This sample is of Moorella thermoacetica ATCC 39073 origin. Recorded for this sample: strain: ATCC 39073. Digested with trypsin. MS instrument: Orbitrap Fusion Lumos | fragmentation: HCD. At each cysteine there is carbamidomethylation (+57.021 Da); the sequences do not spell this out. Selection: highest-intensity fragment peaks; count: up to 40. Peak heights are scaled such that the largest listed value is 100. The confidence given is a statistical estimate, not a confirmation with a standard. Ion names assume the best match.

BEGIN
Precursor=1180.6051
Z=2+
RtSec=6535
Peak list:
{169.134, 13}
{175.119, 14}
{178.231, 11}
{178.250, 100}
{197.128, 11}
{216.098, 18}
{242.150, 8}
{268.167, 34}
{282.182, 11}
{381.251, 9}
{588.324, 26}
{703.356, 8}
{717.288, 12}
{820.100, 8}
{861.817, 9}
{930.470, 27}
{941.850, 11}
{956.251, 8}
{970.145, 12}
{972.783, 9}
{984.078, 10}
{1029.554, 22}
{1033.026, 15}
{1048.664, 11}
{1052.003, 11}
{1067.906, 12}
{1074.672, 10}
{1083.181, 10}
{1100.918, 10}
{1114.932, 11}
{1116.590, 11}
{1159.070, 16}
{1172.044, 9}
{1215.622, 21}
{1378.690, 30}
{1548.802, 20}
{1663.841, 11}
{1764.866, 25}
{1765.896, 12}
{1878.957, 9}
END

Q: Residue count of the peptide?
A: 21 residues long.

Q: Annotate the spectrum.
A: 175.12 (y1) | 216.10 (b2) | 268.17 (internal-PVA) | 381.25 (internal-PVAI) | 588.32 (y4) | 703.36 (y5) | 930.47 (y8) | 1029.55 (y9) | 1215.62 (y10) | 1378.69 (y11) | 1548.80 (y13) | 1663.84 (y14) | 1764.87 (y15)

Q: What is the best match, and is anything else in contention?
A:
* SQPVAITDGIYWVGAVDWNIR (confidence 99%)

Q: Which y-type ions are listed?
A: y1, y4, y5, y8, y9, y10, y11, y13, y14 and y15.

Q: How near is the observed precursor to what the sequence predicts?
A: Using the theoretical m/z of 1180.6053, one obtains an error of -0.2 ppm.

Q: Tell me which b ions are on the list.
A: b2.

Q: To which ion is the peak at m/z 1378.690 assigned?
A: The m/z 1378.690 peak is y11, meaning the last 11 residues (YWVGAVDWNIR), charge 1+.